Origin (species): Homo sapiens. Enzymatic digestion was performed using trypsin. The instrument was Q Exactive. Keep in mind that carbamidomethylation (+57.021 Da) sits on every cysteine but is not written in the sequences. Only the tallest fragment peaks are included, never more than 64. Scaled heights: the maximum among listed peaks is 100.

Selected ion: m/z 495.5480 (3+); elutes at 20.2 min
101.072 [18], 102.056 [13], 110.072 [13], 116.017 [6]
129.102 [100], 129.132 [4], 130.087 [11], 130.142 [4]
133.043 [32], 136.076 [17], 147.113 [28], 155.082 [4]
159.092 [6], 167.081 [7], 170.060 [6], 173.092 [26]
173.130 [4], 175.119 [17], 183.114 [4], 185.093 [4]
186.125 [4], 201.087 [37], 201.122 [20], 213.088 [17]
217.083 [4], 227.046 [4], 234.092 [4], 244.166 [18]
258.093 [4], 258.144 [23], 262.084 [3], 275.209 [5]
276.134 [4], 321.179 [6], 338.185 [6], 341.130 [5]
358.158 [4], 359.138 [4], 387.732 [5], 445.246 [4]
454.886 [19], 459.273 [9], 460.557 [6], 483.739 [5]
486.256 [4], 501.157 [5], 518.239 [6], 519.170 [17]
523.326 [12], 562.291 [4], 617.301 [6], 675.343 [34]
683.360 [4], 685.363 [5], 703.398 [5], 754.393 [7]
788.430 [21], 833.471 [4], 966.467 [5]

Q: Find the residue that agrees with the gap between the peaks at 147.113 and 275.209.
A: Subtraction gives 128.096, which matches the residue mass of lysine (K) (128.095).

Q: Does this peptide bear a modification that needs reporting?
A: Modifications to report: none.

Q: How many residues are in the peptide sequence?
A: It has 12 residues.

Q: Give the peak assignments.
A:
ion	m/z
y1	147.113
y2	275.209
y4	523.326
y5	683.360
y6	754.393
y8	966.467
y8(2+)	483.739
b2	258.093
b3	359.138
b4	519.170
y1-H2O	129.102
y1-NH3	130.087
b3-H2O	341.130
b4-H2O	501.157
a1	133.043

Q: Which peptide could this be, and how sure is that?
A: CPTCPDACTFKK
Estimated confidence: firm